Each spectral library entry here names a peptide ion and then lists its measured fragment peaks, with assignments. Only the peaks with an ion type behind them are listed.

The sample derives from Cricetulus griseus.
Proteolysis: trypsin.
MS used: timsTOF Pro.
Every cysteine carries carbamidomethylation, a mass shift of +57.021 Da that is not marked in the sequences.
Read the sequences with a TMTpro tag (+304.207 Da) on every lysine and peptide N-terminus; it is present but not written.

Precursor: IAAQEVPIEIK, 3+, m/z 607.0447
[305.216,24] (intact tag)
[418.300,49] (b1)
[451.323,65] (y1)
[461.334,21] (a2)
[489.333,66] (b2)
[560.375,61] (b3)
[564.406,44] (y2)
[671.415,6] (b4-NH3)
[688.432,67] (b4)
[693.445,42] (y3)
[789.475,22] (a5)
[806.538,31] (y4)
[817.474,100] (b5)
[903.581,52] (y5)
[916.532,10] (b6)
Assignment confidence: 0.99